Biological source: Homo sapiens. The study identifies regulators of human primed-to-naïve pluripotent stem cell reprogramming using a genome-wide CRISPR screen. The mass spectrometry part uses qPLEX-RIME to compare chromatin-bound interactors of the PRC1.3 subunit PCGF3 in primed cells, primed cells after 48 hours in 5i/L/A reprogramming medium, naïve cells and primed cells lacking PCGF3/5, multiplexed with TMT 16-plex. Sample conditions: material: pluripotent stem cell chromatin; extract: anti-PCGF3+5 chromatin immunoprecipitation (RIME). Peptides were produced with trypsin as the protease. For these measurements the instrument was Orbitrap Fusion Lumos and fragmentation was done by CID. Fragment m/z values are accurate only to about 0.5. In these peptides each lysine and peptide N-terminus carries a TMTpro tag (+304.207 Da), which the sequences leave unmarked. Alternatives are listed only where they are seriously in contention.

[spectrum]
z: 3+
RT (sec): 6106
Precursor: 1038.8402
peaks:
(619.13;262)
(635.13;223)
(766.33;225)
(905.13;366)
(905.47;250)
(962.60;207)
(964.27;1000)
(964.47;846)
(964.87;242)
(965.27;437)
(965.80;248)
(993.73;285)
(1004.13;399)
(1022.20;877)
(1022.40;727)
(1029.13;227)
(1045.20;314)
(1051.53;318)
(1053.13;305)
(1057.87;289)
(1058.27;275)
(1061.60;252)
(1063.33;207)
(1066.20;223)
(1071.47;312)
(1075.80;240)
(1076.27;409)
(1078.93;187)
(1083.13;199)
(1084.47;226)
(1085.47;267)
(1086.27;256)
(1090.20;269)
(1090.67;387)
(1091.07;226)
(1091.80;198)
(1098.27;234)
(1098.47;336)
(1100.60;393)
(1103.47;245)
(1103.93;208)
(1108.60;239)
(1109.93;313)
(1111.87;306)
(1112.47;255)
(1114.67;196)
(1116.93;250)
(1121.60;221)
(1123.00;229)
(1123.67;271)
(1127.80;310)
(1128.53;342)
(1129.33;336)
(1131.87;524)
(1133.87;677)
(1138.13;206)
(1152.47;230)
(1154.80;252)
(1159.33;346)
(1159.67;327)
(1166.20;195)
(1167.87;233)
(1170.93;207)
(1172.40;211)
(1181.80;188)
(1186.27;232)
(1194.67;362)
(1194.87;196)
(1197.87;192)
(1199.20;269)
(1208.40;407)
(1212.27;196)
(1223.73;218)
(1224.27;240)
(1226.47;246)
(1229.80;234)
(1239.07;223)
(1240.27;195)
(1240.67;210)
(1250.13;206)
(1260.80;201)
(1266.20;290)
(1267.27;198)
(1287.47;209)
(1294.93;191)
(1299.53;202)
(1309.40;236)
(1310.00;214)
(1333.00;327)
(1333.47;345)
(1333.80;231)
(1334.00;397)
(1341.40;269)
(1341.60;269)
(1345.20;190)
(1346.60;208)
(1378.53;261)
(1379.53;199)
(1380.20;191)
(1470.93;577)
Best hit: LYVGNIPFGITEEAM(+15.99)MDFFNAQMR
Est. probability: 0.60
Lower-ranked matches: LYVGNIPFGITEEAMM(+15.99)DFFNAQMR (0.25)
Organism: Homo sapiens
Precursor neutral mass: 3113.499 Da
Fragment assignments (best match): y5 619.13; y6 766.33; y9 1159.33; y18++ 1076.27; b6 964.27; b7 1061.60; b8 1208.40; b10 1378.53; b14++ 905.13; b23++ 1470.93; b10 M+1 1379.53